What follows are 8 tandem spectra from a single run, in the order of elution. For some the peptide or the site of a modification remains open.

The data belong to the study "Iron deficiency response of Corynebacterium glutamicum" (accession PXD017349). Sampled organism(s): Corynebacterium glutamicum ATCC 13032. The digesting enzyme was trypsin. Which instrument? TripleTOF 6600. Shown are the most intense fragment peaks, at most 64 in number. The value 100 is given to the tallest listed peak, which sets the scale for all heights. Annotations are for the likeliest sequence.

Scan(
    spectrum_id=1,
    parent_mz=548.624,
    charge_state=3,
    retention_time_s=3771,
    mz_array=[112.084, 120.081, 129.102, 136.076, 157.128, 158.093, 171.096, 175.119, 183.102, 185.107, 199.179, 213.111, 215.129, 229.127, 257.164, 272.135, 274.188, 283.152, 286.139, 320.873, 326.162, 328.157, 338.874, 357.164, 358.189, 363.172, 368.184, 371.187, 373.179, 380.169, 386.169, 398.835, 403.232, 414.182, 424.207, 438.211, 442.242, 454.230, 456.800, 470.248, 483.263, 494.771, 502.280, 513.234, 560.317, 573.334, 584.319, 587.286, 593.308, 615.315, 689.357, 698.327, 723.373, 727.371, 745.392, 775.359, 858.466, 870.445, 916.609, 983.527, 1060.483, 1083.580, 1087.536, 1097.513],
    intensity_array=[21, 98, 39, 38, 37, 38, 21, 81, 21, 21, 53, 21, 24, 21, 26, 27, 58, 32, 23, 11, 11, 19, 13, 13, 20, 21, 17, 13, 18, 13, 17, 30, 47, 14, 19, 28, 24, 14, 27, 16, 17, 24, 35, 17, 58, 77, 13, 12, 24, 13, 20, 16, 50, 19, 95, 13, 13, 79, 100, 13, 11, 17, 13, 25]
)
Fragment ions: 175.119 is y(1)+ +R, 274.188 is y(2)+ +V, 403.232 is y(3)+ +E, 573.334 is y(5)+ +AV, 745.392 is y(7)+ +GD, 858.466 is y(8)+ +L, 158.093 is y(1)-NH3+, 257.164 is y(2)-NH3+, 727.371 is y(7)-H2O+, 698.327 is b(7)-NH3+, 286.139 is int(VDA)
Best match: LAQSTVDALGDAVEVR [0.90]
Mods: none
From protein: D-3-phosphoglycerate dehydrogenase (Cgl1284, Q8NQY7)

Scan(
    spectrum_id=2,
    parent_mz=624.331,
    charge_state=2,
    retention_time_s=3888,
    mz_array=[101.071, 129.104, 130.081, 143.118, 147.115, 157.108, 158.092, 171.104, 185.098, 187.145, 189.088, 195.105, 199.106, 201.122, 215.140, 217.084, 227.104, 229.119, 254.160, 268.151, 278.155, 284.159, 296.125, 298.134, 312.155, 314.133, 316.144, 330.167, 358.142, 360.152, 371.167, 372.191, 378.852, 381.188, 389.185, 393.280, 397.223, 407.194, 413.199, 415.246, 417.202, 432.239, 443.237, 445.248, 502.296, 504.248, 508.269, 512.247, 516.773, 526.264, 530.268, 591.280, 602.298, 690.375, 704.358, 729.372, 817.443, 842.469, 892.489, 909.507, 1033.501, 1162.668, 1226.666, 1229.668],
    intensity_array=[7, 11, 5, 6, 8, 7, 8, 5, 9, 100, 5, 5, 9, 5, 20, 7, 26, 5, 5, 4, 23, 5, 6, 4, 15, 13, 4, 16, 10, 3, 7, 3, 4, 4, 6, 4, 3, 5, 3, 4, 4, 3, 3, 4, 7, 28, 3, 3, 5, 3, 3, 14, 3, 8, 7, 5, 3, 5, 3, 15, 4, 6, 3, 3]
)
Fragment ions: 147.115 is y(1)+ +K, 278.155 is y(2)+ +M, 407.194 is y(3)+ +E, 504.248 is y(4)+ +P, 591.280 is y(5)+ +S, 704.358 is y(6)+ +L, 817.443 is y(7)+ +L, 215.140 is b(2)+ +TL, 330.167 is b(3)+ +D, 129.104 is y(1)-H2O+, 389.185 is y(3)-H2O+, 508.269 is y(9)-H2O++, 312.155 is b(3)-H2O+, 413.199 is b(4)-H2O+, 187.145 is a(2)+, 199.106 is int(PE-CO), 201.122 is int(LS), 227.104 is int(PE), 229.119 is int(LD), 296.125 is int(SPE-H2O), 314.133 is int(SPE), 358.142 is int(PEM)
Best match: TLDTLLSPEMK [0.99]
Mods: none
From protein: Carbamoyl phosphate synthase large chain (carB, P58939)

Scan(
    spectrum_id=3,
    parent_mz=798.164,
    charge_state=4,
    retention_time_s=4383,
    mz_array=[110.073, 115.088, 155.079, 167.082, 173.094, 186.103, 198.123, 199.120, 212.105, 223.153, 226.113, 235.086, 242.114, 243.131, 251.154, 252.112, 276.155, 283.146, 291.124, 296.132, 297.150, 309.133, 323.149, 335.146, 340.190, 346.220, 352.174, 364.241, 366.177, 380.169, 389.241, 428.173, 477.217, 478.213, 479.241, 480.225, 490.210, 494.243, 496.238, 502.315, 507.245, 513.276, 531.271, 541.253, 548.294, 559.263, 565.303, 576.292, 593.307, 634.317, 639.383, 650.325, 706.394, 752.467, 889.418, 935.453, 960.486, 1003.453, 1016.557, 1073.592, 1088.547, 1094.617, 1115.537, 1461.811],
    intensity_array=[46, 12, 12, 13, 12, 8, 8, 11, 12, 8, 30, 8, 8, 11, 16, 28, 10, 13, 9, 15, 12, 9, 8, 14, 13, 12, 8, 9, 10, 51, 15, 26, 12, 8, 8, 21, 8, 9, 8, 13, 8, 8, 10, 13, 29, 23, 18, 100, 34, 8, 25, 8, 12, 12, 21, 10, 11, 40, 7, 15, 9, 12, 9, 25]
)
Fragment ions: 276.155 is y(2)+ +EK, 389.241 is y(3)+ +I, 502.315 is y(4)+ +L, 639.383 is y(5)+ +H, 752.467 is y(6)+ +I, 1094.617 is y(9)+ +LND, 1461.811 is y(13)+, 252.112 is b(2)+ +HN, 309.133 is b(3)+ +G, 380.169 is b(4)+ +A, 477.217 is b(5)+ +P, 576.292 is b(6)+ +V, 889.418 is b(9)+ +PSE, 1003.453 is b(10)+ +N, 235.086 is b(2)-NH3+, 291.124 is b(3)-H2O+, 559.263 is b(6)-NH3+, 352.174 is a(4)+, 548.294 is a(6)+, 173.094 is int(AT), 212.105 is int(PN), 366.177 is int(DIH), 480.225 is int(NDIH), 593.307 is int(PQGPNV), 110.073 is imm(H)
Best match: HNGAPVPSENISATAGPQGPNVLNDIHLIEK [0.90]
Mods: none
From protein: Catalase (Cgl0255, Q8NTQ1)

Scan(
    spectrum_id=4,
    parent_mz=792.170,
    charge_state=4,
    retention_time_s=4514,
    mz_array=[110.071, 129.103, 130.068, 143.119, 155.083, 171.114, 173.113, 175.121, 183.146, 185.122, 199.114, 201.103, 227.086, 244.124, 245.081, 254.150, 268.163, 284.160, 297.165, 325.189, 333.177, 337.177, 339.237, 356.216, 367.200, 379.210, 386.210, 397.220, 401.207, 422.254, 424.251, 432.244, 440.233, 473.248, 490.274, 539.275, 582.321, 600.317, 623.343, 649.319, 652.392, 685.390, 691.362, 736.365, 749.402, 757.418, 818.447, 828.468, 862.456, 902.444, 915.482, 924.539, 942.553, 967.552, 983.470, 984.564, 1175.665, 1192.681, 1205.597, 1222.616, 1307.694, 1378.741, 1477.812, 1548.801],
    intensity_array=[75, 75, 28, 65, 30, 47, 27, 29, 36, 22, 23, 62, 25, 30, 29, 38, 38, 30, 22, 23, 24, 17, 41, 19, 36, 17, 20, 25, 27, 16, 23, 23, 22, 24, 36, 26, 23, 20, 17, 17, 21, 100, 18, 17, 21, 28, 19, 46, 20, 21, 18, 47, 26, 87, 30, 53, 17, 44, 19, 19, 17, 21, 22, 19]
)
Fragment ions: 175.121 is y(1)+ +R, 490.274 is y(4)+ +PFA, 984.564 is y(9)+, 1192.681 is y(11)+ +AH, 1307.694 is y(12)+ +D, 1378.741 is y(13)+ +A, 1477.812 is y(14)+ +V, 171.114 is b(2)+ +AV, 473.248 is y(4)-NH3+, 967.552 is y(9)-NH3+, 1175.665 is y(11)-NH3+, 757.418 is b(7)-H2O+, 379.210 is b(7)-H2O++, 915.482 is b(9)-H2O+, 143.119 is a(2)+, 110.071 is imm(H)
Best match: AVITFKDGTVVEDELAVADAHPLGARPFAR [0.90]
Mods: none
From protein: 2-methylcitrate dehydratase 2 (prpD2, Q8NSL3)

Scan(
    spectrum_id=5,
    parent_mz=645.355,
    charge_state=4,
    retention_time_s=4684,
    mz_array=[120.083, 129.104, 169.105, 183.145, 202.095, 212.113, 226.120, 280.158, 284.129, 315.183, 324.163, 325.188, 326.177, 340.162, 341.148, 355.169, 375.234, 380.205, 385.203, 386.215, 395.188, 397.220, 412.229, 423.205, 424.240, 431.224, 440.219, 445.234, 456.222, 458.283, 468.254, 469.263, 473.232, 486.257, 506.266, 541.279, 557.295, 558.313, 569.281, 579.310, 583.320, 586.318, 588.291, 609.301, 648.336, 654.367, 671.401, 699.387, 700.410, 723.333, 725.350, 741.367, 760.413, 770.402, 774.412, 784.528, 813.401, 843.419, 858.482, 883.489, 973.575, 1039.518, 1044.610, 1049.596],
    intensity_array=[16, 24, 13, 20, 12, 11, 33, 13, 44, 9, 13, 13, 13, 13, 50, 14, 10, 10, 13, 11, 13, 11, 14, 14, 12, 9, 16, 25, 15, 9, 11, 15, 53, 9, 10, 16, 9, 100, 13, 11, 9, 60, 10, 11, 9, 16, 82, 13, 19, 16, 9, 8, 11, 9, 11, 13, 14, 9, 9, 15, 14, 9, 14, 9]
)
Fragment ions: 973.575 is y(9)+, 325.188 is y(9)+++, 1044.610 is y(10)+ +A, 473.232 is b(5)+, 586.318 is b(6)+ +I, 699.387 is b(7)+ +L, 129.104 is y(1)-H2O+, 569.281 is b(6)-NH3+, 445.234 is a(5)+, 671.401 is a(7)+
Best match: RGGMAILPQDVPADIAAETIANVKK [0.90]
Mods: none
From protein: GMP reductase (guaB1, Q8NM99)

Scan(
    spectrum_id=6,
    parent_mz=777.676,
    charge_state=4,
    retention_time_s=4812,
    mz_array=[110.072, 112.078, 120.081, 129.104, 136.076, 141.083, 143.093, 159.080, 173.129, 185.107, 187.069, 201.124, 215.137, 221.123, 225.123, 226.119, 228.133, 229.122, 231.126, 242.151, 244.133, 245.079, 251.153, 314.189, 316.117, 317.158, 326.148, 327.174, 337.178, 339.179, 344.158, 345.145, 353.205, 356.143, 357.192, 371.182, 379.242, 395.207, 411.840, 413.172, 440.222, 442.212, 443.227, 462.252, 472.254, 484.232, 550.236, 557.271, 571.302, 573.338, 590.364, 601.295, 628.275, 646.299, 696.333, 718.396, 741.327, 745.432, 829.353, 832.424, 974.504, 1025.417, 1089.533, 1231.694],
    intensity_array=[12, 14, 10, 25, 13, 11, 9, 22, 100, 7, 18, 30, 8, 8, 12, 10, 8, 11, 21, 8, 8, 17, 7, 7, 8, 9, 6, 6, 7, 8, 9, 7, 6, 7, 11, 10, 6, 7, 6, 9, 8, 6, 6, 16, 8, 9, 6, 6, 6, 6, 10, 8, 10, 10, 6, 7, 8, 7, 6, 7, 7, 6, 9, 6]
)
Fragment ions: 462.252 is y(4)+, 571.302 is y(16)+++, 201.124 is b(2)+ +SI, 129.104 is y(1)-H2O+, 173.129 is a(2)+, 110.072 is imm(H)
Best match: SIILDAADEVQIKHIAADGTETILKDSLK [0.60]

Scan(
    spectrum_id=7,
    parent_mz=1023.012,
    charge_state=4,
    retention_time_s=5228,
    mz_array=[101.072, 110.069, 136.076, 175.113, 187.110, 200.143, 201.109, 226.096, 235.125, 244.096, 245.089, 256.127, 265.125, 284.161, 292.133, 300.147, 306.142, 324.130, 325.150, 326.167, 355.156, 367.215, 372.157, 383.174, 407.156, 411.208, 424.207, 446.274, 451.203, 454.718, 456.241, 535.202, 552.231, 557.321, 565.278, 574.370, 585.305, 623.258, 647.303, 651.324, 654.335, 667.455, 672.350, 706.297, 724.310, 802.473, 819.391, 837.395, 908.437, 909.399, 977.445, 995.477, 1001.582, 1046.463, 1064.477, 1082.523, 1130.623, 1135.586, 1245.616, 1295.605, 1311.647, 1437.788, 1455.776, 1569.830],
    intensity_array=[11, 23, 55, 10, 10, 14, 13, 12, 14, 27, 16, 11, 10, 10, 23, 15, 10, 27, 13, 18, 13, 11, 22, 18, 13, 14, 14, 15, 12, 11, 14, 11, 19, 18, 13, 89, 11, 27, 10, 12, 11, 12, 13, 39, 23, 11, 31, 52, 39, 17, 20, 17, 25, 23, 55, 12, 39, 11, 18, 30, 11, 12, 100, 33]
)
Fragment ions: 446.274 is y(4)+, 574.370 is y(5)+ +K, 802.473 is y(7)+ +LD, 1001.582 is y(9)+ +AQ, 1130.623 is y(10)+ +E, 1455.776 is y(13)+ +PLD, 1569.830 is y(14)+ +N, 324.130 is b(3)+ +DAH, 552.231 is b(5)+ +PM, 623.258 is b(6)+ +A, 724.310 is b(7)+ +T, 837.395 is b(8)+ +L, 908.437 is b(9)+ +A, 454.718 is b(9)++, 995.477 is b(10)+ +S, 1295.605 is b(13)+ +SVN, 1082.523 is b(20)++, 1437.788 is y(13)-H2O+, 706.297 is b(7)-H2O+, 819.391 is b(8)-H2O+, 977.445 is b(10)-H2O+, 1064.477 is b(11)-H2O+, 187.110 is int(SV), 244.096 is int(QD), 292.133 is int(YQ), 407.156 is int(YQD), 585.305 is int(PMATLA), 101.072 is imm(Q), 110.069 is imm(H), 136.076 is imm(Y)
Best match: DAHPMATLASSVNILSTYYQDQLNPLDEAQLDKATVR [0.90]
Mods: none
From protein: Citrate synthase (gltA, P42457)

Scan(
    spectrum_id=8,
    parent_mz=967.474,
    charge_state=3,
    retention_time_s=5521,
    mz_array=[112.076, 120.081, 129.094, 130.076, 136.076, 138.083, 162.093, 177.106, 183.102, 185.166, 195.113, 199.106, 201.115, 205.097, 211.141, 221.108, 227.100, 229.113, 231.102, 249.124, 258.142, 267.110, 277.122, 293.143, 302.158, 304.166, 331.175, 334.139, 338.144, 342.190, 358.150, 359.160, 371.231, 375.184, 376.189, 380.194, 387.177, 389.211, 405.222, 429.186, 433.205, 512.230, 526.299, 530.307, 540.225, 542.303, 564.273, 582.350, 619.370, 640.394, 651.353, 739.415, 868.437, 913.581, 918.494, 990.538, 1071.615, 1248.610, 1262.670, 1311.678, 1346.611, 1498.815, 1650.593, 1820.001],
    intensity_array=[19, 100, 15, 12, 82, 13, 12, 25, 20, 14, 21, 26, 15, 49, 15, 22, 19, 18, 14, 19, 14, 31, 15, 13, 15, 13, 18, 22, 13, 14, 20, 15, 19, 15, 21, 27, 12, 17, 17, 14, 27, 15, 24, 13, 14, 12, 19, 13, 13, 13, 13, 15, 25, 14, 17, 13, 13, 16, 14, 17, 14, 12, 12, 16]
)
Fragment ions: 526.299 is y(4)+, 304.166 is b(3)+ +VGF, 433.205 is b(4)+ +E, 371.231 is y(3)-H2O+, 334.139 is int(GFE), 376.189 is int(FEV), 380.194 is int(LHE), 120.081 is imm(F), 136.076 is imm(Y)
Best match: VGFEVLTEAGYEPEMAYFEVLHELK [0.60]